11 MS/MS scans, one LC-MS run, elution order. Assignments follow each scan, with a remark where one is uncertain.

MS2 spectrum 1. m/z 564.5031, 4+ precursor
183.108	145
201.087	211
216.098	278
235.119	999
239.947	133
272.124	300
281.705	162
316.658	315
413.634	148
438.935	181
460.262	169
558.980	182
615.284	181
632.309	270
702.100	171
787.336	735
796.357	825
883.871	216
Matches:
1. AAEASPHSQQASQSAGDGDRER, probability 60%
2. something else, probability 40%
Fragment ions:
mz,ion
235.119,internal PH
796.357,y15^2
787.336,y7-17
316.658,y5^2
272.124,b3
216.098,internal SQ
632.309,y5
201.087,internal AE
615.284,y5-17
460.262,y3

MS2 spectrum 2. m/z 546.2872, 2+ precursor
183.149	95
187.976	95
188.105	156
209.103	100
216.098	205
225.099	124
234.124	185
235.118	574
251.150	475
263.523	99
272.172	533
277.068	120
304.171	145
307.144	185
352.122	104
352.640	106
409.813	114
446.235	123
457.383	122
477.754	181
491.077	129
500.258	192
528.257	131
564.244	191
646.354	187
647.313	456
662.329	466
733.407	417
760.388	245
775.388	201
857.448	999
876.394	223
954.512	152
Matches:
1. HPPLSAEGQR, probability 75%
2. something else, probability 25%
Fragment ions:
mz,ion
857.448,y8
235.118,b2
647.313,y6
760.388,y7
477.754,y9^2
954.512,y9
304.171,a3

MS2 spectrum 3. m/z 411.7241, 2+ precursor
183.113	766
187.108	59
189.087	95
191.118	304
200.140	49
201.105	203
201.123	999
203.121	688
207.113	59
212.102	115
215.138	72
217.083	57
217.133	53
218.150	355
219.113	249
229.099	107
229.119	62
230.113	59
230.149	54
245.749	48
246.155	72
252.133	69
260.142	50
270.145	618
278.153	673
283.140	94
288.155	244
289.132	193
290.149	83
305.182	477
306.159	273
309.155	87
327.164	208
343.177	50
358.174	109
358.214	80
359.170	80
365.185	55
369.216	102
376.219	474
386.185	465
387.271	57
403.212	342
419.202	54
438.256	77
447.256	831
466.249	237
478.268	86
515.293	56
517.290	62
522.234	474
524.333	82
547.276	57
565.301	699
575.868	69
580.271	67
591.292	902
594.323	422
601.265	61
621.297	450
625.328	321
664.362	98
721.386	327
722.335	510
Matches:
1. EVFAASAK, probability 85%
2. something else, probability 15%
PTMs: none
Fragment ions:
mz,ion
201.123,a2
447.256,y5
305.182,y3
376.219,y4
594.323,y6
218.150,y2
403.212,prec-17^2
288.155,y3-17
212.102,internal AAS-18
358.174,b3-18
290.149,internal FAA
229.119,b2
230.113,internal AAS
200.140,y2-18

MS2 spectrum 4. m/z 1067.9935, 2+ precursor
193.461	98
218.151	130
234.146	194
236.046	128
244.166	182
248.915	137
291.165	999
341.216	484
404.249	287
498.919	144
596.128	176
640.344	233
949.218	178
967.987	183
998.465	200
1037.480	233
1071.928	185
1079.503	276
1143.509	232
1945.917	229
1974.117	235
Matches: not identified

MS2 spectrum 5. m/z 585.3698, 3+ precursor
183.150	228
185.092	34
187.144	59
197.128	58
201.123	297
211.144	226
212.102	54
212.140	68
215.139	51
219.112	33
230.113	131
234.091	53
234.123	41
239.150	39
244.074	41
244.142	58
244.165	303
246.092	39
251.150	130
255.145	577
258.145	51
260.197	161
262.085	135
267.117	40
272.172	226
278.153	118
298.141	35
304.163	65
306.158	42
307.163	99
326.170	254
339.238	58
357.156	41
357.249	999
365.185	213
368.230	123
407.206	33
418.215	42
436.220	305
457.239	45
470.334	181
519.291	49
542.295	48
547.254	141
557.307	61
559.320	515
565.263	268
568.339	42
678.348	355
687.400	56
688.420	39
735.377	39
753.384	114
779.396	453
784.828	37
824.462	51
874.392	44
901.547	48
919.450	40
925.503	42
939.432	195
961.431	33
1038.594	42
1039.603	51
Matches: not identified
A peptide near this m/z would explain some peaks: GATC(+57.02)TLEASMK, 2+, precursor 584.77. Ions: b3 230.113, y2 278.153, y3 365.185, y4 436.220, y5 565.263, y6 678.348, y7 779.396, y8 939.432

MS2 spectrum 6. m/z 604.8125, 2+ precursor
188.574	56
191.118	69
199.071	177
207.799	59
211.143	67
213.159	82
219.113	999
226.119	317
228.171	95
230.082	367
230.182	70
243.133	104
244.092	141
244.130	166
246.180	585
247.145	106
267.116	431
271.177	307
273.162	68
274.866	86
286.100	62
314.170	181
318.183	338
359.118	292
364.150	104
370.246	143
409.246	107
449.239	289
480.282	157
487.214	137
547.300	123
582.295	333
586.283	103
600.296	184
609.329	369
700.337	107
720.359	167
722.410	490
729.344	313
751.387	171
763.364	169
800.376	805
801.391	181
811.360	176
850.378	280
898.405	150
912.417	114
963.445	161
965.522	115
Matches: no reliable match

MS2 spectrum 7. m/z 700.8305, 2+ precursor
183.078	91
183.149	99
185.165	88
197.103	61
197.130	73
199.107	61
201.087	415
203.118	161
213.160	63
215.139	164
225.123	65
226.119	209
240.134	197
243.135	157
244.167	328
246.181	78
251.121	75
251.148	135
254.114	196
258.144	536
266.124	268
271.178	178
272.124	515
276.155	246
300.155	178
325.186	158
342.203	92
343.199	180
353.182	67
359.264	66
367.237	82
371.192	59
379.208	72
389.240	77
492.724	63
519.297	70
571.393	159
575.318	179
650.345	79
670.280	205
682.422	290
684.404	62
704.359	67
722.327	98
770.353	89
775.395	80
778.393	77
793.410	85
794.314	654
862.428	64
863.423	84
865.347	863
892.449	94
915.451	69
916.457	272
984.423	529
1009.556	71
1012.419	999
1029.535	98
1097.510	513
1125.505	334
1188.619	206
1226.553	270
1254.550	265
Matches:
1. FMDREDAFLEK, probability 80%
2. something else, probability 20%
Fragment ions:
mz,ion
1012.419,b8
865.347,b7
794.314,b6
258.144,y2-18
984.423,a8
1097.510,a9
1125.505,b9
1226.553,a10
1254.550,b10
276.155,y2
389.240,y3
251.121,a2
704.359,y6-18
Looks chimeric with: EAAVLHQMC(+57.02)LVK, 2+, precursor 699.87. Ions: b2 201.087, y2 246.181, b3 272.124, y3 359.264, b4 371.192, y4 519.297, y6 778.393, y7 915.451

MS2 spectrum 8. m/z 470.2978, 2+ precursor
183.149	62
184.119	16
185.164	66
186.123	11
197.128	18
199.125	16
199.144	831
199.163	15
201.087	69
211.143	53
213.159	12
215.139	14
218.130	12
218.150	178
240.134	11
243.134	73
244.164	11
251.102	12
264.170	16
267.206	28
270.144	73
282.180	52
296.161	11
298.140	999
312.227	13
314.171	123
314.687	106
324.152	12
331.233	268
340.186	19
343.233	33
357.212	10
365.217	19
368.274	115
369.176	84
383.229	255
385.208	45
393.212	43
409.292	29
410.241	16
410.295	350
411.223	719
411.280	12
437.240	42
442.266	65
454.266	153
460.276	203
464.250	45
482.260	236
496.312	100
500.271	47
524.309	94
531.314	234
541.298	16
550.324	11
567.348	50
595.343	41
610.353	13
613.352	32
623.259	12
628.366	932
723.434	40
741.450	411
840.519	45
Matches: no confident match

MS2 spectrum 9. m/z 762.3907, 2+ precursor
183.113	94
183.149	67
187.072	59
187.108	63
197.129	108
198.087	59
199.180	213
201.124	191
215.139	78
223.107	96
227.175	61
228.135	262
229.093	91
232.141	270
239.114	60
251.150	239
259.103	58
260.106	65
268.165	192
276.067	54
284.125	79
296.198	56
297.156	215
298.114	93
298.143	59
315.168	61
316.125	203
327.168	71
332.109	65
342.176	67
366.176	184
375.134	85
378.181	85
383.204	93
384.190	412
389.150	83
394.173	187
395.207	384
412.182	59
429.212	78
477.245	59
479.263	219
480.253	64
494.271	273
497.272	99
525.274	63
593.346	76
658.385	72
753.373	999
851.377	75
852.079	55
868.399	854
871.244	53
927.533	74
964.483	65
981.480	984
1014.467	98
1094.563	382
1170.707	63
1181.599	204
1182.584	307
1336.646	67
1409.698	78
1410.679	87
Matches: unassigned

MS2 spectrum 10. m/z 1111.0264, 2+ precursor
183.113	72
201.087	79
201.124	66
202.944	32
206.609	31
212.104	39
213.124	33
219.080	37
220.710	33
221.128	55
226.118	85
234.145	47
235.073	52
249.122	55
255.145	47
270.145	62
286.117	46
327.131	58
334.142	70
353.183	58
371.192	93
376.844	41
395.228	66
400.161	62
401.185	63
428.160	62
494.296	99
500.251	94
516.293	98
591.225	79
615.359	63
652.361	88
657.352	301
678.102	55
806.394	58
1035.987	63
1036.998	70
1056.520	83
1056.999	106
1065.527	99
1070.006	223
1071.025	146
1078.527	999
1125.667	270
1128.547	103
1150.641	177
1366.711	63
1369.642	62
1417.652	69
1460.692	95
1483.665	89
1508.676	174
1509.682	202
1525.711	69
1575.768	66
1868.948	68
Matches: unassigned

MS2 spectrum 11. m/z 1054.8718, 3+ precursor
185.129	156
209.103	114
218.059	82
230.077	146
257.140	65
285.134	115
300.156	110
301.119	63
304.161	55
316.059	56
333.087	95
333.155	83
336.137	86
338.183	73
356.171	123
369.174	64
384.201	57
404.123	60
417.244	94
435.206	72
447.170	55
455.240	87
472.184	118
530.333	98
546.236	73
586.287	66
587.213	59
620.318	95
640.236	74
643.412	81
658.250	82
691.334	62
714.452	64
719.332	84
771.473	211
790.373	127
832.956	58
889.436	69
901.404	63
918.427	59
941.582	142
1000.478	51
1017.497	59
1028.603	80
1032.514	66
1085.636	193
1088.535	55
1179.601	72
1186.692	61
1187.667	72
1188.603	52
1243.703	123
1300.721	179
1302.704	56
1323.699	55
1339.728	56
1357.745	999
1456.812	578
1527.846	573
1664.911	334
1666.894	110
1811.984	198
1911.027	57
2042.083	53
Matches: no confident match

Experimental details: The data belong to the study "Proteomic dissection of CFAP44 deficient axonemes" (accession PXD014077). Material from Leishmania mexicana MHOM/GT/2001/U1103 was analysed. The study asks how loss of the axonemal protein CFAP44 changes the protein composition of the Leishmania mexicana flagellar axoneme. Flagellar skeletons were purified from CFAP44 knockout promastigotes and the parental Cas9 T7 line and compared by label-free quantitative proteomics. Sample conditions: strain: MHOM/GT/2001/U1103 Cas9 T7; material: flagellar skeletons (axonemes) of promastigotes; genotype: parental (Cas9 T7); extract: detergent- and salt-insoluble flagellar skeleton fraction. Digestion was done with trypsin. Instrument and fragmentation method: Q Exactive, HCD.